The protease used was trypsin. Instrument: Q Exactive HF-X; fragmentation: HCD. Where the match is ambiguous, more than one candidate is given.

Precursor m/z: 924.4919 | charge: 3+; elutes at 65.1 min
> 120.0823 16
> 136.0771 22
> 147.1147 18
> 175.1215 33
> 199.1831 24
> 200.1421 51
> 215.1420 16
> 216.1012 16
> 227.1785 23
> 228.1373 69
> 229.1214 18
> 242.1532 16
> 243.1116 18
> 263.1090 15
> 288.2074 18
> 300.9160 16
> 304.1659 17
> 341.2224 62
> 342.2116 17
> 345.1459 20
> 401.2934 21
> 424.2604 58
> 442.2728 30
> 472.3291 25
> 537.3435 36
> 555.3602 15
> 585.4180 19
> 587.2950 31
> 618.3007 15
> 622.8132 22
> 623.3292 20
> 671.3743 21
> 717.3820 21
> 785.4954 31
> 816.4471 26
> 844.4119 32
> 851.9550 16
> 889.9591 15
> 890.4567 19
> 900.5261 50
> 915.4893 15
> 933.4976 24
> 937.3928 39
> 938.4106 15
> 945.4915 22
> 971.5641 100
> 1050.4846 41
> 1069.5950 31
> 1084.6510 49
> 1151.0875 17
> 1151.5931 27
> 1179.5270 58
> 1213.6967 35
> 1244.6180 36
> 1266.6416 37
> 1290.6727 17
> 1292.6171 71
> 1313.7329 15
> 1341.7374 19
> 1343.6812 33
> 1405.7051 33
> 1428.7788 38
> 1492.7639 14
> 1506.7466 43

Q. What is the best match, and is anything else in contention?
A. VRDFAQVEGNGAVSQEIADEALALLR (almost certain)

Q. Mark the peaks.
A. y9 (971.5641) | y8 (900.5261) | y10 (1084.6510) | y13 (1428.7788) | b12 (1244.6180) | y11 (1213.6967) | y1 (175.1215) | b13 (1343.6812) | b16 2+ (844.4119) | y7 (785.4954) | b11 2+ (587.2950) | b7 (816.4471) | y4 (472.3291) | b12 2+ (622.8132) | b8 (945.4915) | y12 2+ (671.3743) | b6 (717.3820) | y3 (401.2934) | int. SQE (345.1459) | y5 (585.4180) | y12 (1341.7374) | y2 (288.2074) | int. NGA (243.1116) | b25-NH3 2+ (1290.6727) | Imm-F (120.0823)
Likely also present: NLLTILEIC(cam)NEMVER (2+, m/z 923.98): b2 (228.1373) | y2 (304.1659) | b3 (341.2224) | b4 (442.2728) | b5 (555.3602) | y7 (937.3928) | y8 (1050.4846) | y9 (1179.5270) | y10 (1292.6171) | y11 (1405.7051) | y12 (1506.7466)